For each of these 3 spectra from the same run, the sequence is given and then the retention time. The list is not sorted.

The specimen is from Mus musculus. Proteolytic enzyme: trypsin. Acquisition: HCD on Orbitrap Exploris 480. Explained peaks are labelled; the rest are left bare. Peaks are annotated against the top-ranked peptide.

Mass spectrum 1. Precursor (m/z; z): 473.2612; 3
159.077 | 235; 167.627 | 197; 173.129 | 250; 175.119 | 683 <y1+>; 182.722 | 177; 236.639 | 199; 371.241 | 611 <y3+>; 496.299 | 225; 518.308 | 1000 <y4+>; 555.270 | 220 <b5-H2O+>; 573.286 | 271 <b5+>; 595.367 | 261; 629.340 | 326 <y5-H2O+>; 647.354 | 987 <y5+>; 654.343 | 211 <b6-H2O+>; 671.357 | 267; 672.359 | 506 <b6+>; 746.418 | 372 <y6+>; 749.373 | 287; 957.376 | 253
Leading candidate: DKLDTVVEFPVR, almost certain, 99%
RT: 88.0 min

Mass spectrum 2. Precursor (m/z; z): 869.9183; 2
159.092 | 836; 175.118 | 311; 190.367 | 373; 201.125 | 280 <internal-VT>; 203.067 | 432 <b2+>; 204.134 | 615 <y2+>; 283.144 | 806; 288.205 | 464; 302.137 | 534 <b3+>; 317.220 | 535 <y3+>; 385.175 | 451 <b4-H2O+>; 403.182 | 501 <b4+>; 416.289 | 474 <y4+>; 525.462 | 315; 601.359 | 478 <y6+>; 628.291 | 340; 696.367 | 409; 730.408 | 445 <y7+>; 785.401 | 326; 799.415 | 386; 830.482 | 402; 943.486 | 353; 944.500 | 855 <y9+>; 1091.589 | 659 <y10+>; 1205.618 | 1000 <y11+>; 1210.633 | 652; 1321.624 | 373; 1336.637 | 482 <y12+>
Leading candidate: SDVTMNFDVENAVLGK, almost certain, 99%
RT: 106.2 min

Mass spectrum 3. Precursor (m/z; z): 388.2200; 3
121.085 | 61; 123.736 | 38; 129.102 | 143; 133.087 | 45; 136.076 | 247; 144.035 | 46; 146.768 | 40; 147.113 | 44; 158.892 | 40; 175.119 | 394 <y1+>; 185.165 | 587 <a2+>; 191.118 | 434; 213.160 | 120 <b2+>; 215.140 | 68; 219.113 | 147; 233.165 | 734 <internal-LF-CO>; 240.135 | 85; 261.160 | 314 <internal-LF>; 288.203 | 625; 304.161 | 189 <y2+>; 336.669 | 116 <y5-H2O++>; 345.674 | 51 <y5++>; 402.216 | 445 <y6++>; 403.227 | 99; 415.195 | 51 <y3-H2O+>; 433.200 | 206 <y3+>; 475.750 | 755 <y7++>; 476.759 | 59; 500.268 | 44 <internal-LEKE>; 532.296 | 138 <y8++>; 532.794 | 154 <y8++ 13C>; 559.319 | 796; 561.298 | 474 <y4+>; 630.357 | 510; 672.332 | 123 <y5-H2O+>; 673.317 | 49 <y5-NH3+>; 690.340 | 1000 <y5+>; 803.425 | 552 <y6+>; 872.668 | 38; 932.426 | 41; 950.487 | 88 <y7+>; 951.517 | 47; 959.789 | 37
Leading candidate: VLFLEKEER, almost certain, 99%
RT: 61.7 min